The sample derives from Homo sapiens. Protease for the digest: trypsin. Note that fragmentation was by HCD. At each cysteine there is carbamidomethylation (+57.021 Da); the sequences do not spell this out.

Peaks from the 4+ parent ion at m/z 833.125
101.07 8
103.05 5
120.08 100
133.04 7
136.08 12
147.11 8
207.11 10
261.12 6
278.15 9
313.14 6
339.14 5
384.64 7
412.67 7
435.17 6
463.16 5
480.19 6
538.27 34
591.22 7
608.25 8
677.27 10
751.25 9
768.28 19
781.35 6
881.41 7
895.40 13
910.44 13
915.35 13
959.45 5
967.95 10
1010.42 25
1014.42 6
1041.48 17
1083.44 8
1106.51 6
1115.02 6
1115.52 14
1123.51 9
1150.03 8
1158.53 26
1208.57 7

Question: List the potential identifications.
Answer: QMGYQCFVSFFDLRDPSQIDNNEPYMK (prob. 99%)

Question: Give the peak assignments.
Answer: 101.07 [a1+] | 120.08 [immonium F] | 133.04 [immonium C(cam)] | 136.08 [immonium Y] | 147.11 [y1+] | 261.12 [y2-NH3+] | 278.15 [y2+] | 463.16 [b4-NH3+] | 480.19 [b4+] | 538.27 [y4+] | 591.22 [b5-NH3+] | 608.25 [b5+] | 751.25 [b6-NH3+] | 768.28 [b6+] | 781.35 [y6+] | 895.40 [y7+] | 910.44 [y15++] | 915.35 [b7+] | 967.95 [y16++] | 1010.42 [y8+] | 1014.42 [b8+] | 1041.48 [y17++] | 1083.44 [b9-H2O+] | 1106.51 [y18-NH3++] | 1115.02 [y18++] | 1115.52 [y18++ iso1] | 1123.51 [y9+] | 1150.03 [y19-NH3++] | 1158.53 [y19++]

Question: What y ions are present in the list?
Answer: y1, y2, y4, y6, y7, y8, y9, y15, y16, y17, y18 and y19.

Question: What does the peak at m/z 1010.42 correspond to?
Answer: The peak at m/z 1010.42 is the ion y8+, which here means the last 8 residues (DNNEPYMK), charge 1+.